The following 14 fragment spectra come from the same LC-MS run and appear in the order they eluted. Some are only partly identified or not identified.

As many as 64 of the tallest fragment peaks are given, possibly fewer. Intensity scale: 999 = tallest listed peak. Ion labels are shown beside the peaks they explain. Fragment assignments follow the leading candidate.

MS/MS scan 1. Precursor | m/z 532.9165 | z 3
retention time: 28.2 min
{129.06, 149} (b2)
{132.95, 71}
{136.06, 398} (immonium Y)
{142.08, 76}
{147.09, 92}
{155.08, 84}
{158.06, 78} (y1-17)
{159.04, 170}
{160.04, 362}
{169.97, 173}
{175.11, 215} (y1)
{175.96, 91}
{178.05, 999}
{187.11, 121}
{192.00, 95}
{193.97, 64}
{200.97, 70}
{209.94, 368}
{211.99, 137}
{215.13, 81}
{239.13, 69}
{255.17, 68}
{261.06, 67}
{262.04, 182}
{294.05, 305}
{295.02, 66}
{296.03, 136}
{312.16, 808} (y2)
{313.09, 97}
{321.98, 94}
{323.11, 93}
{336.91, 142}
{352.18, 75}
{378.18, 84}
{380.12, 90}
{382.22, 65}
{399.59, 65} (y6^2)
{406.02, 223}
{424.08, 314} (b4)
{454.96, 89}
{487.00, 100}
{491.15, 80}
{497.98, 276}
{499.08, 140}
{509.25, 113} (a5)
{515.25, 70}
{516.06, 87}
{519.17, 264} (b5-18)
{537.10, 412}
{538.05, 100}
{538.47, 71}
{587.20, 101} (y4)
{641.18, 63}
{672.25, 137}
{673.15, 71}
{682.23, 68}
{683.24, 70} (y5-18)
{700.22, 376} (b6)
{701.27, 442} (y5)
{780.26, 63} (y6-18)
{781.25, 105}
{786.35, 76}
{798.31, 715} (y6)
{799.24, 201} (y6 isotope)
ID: GAH[Carbamidomethyl]TLYVPNC[Carbamidomethyl]DHR - 0.70; or [Carbamidomethyl]-GAHTLYVPNC[Carbamidomethyl]DHR - 0.15
Localization is not certain.

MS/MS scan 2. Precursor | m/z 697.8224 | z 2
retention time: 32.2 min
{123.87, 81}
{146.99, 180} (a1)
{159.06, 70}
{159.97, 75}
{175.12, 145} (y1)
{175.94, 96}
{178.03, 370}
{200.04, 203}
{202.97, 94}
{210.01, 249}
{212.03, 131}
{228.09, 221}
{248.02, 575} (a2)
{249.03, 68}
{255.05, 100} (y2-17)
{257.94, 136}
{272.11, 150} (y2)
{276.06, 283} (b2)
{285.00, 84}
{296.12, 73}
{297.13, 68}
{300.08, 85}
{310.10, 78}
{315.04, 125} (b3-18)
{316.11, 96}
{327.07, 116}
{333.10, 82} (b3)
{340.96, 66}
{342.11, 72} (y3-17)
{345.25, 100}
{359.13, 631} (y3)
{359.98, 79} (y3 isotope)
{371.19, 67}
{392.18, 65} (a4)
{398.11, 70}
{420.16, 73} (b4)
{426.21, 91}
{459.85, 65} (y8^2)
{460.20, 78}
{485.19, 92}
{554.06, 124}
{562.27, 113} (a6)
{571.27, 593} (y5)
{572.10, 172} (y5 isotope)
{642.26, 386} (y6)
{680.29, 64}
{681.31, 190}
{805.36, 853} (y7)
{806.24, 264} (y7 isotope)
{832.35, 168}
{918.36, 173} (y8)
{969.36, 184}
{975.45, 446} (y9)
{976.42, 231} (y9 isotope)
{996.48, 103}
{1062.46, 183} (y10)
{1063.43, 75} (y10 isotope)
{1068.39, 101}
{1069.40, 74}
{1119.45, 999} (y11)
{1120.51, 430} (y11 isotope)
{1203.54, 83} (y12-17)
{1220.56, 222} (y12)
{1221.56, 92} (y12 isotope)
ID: [Carbamyl]-MTGSGIYAPDSPR - 0.50

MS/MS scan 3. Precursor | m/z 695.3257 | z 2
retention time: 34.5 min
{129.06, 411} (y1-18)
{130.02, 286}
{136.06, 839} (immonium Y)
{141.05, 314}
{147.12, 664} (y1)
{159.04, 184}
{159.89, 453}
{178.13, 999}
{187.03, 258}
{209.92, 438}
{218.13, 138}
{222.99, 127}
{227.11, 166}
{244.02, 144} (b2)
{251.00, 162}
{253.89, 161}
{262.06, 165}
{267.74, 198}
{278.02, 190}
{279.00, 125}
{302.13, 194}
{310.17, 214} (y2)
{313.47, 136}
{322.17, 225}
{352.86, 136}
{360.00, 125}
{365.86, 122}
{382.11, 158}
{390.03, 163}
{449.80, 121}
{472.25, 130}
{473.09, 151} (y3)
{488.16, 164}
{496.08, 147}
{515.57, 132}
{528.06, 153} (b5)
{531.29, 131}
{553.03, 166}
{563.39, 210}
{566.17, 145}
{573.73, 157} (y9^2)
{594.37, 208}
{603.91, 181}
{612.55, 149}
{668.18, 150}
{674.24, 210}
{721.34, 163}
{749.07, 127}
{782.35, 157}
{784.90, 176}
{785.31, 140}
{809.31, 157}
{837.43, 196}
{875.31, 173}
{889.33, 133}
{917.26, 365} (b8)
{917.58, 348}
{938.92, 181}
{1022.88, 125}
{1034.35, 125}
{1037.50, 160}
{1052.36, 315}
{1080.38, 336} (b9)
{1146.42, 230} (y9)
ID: [Carbamyl]-AEAGRPYEYYK - 0.80

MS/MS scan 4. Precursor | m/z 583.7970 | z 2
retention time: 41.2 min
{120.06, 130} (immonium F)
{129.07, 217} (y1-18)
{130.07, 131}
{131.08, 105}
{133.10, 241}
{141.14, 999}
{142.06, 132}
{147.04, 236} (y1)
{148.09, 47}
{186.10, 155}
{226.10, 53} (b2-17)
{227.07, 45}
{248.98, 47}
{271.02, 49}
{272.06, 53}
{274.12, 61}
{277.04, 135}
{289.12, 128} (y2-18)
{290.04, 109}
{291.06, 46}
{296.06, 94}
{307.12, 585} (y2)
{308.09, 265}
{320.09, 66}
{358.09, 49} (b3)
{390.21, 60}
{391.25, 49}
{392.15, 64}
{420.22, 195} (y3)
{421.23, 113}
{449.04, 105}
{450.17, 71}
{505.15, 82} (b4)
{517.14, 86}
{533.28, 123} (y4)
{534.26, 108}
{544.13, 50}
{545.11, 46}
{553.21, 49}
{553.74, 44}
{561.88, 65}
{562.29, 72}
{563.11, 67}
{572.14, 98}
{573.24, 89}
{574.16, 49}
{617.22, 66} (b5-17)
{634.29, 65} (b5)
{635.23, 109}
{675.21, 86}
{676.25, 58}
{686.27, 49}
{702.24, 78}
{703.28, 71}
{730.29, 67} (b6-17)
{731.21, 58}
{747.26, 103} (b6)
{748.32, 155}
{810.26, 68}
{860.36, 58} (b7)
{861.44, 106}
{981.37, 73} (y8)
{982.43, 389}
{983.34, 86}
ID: K[Carbamidomethyl]GDFELLC[Carbamidomethyl]K - 0.35; or [Carbamidomethyl]-KGDFELLC[Carbamidomethyl]K - 0.30; or KGD[Carbamidomethyl]FELLC[Carbamidomethyl]K - 0.10
Localization is not certain.

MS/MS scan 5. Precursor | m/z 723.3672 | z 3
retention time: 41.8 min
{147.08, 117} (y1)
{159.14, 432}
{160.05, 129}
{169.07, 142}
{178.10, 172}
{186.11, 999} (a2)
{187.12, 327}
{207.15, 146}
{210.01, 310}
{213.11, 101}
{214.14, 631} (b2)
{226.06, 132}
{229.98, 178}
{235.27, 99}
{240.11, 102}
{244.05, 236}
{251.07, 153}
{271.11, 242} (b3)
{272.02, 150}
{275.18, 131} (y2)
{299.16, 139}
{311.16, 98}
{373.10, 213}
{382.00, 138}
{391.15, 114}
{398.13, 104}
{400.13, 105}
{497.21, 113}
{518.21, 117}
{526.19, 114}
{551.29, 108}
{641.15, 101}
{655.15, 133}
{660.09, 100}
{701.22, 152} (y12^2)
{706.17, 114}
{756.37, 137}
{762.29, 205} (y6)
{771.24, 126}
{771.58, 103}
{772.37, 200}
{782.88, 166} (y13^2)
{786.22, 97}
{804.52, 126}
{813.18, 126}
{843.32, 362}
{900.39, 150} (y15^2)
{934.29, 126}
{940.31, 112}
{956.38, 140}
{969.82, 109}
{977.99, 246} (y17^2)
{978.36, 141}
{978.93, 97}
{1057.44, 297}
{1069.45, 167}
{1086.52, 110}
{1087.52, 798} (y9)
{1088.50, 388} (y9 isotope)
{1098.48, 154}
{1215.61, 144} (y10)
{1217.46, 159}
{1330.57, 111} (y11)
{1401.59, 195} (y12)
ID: NVGVSFYADKPEVTQEQ[Deamidated]KK - 0.55; or NVGVSFYADKPEVTQ[Deamidated]EQKK - 0.40
Localization is not certain.

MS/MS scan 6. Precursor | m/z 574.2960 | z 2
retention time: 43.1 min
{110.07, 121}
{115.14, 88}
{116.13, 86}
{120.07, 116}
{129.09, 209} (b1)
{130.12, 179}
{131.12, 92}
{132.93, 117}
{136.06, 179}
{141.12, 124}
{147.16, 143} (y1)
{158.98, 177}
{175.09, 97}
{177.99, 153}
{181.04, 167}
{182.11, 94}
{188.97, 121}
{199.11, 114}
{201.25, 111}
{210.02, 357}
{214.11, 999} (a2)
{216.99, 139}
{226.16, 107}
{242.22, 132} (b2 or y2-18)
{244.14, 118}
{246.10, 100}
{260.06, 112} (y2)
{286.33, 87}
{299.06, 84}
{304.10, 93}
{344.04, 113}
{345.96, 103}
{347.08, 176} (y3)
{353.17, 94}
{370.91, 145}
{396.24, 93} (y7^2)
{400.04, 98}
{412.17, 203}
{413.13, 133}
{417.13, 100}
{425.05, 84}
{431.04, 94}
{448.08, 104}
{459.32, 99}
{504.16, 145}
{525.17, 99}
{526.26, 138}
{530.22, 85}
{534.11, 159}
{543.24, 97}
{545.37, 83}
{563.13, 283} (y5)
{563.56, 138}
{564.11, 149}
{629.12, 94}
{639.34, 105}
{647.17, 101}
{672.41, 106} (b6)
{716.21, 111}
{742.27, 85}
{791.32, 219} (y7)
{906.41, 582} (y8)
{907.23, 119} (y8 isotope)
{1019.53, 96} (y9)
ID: [Carbamidomethyl]-ALDDISESIK - 0.70

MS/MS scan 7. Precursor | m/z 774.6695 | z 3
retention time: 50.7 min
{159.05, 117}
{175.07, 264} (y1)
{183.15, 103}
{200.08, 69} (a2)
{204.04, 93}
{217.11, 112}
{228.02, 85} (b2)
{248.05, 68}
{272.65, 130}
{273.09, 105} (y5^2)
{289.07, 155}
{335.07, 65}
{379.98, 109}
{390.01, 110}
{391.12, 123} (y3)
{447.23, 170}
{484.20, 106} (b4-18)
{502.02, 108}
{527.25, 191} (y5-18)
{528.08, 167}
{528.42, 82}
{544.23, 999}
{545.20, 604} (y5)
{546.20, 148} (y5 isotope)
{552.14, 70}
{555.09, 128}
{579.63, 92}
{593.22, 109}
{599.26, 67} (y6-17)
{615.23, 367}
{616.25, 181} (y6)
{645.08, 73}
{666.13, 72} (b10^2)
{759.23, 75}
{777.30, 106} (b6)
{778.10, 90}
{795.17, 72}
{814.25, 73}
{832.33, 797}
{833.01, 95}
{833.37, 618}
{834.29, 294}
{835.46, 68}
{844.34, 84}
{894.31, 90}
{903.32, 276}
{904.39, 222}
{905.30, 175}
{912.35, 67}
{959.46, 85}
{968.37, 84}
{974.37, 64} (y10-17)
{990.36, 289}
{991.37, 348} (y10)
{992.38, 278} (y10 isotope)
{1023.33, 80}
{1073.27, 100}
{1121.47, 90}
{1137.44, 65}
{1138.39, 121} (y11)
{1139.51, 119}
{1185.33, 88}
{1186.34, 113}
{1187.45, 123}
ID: INNC[Carbamidomethyl]KFDEYFSAGC[Carbamidomethyl]APGSQ[Deamidated]R - 0.50; or INN[Deamidated]C[Carbamidomethyl]KFDEYFSAGC[Carbamidomethyl]APGSQR - 0.10
Localization is not certain.

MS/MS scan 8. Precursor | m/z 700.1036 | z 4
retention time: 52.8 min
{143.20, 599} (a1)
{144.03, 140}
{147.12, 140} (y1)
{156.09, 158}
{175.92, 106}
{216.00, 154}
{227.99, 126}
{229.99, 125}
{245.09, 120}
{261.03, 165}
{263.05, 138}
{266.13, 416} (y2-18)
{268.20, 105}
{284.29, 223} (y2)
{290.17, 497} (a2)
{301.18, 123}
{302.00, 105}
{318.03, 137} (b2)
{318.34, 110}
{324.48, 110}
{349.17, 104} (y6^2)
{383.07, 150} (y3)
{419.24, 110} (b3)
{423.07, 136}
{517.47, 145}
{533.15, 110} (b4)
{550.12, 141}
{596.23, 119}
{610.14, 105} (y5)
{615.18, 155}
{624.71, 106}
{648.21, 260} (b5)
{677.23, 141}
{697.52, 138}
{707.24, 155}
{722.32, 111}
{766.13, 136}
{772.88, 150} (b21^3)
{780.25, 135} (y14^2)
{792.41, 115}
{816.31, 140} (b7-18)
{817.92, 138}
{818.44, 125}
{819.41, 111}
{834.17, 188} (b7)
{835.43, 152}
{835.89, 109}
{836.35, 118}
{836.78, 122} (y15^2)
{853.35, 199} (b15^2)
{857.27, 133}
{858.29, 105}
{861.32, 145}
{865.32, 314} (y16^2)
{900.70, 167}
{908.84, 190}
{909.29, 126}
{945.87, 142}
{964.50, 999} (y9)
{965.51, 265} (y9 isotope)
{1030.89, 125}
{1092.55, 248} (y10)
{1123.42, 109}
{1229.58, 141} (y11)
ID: [Carbamidomethyl]-IFTNDADFSGITNDHKPAVSQVVHK - 0.65

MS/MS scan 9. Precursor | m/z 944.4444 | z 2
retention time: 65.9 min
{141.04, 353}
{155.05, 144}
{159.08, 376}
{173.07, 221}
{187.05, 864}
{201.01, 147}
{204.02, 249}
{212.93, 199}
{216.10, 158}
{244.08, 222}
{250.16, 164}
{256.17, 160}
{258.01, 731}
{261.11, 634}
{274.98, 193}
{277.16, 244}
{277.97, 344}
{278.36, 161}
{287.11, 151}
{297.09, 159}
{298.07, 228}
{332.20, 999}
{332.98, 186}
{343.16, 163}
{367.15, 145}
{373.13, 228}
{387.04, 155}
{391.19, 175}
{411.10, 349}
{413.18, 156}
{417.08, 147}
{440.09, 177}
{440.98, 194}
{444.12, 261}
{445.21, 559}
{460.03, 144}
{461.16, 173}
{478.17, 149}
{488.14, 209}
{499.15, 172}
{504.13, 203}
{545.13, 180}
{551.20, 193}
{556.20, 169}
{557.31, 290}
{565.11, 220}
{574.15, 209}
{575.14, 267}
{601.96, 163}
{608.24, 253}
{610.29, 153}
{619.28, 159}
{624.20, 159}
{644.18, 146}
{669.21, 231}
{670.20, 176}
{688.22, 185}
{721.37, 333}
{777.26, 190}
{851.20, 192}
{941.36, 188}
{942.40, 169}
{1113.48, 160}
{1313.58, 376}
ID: unidentified

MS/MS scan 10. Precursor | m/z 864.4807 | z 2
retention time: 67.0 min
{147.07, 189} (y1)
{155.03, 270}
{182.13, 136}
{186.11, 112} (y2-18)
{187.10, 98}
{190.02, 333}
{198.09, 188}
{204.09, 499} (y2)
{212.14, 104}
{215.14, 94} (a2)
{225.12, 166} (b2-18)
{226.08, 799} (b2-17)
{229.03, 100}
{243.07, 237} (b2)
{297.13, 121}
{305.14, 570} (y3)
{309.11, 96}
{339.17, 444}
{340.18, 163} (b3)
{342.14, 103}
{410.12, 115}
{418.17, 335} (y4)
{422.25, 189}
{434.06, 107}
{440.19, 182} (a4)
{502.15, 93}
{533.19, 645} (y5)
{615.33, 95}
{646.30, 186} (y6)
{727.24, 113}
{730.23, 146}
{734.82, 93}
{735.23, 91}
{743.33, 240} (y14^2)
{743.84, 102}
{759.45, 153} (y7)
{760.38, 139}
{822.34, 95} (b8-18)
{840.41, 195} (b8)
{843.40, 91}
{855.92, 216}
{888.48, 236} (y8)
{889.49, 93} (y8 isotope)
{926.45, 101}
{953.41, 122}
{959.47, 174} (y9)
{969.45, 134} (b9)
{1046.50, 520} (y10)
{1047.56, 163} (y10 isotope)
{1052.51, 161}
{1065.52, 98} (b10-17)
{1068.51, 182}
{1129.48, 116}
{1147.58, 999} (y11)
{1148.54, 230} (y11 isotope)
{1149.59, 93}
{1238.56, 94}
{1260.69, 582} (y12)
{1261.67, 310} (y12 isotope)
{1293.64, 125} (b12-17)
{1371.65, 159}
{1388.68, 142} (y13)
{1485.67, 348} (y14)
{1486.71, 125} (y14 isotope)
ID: [Carbamyl]-KAPQLTSAELIDLTGK - 0.90
Bonds covered: 14 of 15

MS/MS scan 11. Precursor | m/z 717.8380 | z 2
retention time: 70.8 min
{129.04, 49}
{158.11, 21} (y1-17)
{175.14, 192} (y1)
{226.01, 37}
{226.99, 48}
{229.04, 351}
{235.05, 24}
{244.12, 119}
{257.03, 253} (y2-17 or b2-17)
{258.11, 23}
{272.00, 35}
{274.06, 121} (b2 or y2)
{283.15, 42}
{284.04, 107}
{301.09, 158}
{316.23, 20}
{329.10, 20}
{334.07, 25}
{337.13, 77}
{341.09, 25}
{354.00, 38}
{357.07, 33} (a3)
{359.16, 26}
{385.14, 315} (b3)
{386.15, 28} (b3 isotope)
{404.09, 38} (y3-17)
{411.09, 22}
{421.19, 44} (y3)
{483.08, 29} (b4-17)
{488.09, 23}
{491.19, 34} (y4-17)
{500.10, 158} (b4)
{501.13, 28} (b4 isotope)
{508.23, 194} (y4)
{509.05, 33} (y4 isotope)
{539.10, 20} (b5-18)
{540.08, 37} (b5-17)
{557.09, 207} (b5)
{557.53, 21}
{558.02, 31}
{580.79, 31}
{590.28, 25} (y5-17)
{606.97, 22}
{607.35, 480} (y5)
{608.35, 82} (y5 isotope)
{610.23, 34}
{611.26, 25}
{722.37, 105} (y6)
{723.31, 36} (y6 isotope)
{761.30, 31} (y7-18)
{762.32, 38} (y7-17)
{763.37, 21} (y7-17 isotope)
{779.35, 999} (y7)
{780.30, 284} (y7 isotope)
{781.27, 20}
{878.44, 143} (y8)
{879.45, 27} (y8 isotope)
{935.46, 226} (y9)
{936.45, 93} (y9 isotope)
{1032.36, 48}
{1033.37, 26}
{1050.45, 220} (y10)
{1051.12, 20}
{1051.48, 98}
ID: C[Carbamidomethyl]LQ[Ammonia-loss]DGVGDVSFVR - 0.60

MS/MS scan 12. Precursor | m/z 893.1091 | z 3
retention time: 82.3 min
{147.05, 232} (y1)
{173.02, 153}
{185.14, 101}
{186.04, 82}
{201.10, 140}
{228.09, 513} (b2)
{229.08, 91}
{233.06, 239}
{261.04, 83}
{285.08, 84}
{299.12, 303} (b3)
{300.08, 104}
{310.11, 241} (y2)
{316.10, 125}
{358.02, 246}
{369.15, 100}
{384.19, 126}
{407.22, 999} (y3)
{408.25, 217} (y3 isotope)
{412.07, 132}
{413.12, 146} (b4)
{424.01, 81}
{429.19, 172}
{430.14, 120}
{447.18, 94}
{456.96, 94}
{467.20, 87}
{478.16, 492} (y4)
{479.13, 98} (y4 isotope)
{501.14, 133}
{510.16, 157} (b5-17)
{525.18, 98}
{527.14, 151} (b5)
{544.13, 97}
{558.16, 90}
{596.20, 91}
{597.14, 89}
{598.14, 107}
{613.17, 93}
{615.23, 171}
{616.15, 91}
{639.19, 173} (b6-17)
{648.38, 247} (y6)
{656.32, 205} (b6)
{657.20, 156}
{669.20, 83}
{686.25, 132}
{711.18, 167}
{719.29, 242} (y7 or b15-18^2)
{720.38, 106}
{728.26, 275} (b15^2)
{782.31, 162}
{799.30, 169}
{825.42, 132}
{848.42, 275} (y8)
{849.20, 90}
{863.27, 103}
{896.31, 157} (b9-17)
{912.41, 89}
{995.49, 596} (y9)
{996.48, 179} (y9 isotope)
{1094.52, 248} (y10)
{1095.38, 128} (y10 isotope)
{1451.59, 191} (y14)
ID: [Carbamyl]-AIANNEADAISLDGGQVFEAGLAPYK - 0.75

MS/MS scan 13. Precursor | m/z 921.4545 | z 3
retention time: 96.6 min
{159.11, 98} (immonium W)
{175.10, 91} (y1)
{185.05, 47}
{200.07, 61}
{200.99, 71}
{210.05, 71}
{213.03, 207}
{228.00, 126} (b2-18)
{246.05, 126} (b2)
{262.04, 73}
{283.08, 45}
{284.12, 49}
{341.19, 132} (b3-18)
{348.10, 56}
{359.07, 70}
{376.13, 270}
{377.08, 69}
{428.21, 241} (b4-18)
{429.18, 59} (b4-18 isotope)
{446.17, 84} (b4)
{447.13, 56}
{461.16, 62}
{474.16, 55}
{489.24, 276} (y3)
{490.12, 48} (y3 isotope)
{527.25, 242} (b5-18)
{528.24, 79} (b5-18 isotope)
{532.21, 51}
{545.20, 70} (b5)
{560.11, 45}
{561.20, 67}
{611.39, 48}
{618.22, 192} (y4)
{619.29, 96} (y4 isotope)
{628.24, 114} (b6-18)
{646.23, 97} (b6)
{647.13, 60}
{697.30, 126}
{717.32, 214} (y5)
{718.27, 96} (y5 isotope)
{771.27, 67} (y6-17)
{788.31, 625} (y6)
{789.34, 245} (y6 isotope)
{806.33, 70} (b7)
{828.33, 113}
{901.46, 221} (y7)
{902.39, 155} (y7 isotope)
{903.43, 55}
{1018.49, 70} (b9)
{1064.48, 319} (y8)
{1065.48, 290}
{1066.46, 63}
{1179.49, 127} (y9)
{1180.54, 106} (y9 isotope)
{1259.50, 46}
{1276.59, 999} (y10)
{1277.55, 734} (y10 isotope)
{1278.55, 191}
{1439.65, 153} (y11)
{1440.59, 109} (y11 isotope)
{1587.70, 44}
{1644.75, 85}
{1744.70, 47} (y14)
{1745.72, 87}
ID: [Carbamidomethyl]-STLSVTC[Carbamidomethyl]LVTGFYPDYIAVEWQR - 0.70

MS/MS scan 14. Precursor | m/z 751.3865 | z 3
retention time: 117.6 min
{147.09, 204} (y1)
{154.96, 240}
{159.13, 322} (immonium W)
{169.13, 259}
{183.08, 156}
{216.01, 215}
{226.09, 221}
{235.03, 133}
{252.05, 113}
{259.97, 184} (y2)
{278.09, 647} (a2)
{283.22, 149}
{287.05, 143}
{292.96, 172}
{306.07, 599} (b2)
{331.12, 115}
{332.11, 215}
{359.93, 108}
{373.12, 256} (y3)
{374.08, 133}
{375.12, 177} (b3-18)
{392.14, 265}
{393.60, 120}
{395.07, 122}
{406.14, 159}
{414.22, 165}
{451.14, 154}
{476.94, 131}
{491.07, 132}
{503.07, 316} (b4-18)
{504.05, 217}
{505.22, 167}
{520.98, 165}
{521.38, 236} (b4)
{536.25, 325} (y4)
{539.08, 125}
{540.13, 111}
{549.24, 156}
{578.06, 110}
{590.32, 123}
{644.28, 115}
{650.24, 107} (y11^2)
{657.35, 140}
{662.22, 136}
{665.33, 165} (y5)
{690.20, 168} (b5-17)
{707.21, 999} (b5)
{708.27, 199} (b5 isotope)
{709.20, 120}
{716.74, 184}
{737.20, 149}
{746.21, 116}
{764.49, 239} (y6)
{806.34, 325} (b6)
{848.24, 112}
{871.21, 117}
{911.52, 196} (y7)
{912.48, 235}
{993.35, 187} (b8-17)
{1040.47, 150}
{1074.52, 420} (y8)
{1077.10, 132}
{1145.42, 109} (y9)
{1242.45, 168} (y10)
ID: [Carbamidomethyl]-TFSQWVFGPAYFVEYLIK - 0.75

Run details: The digest was prepared with trypsin. Tandem mass spectra were obtained by HCD. Fragment m/z values are accurate only to about 0.5.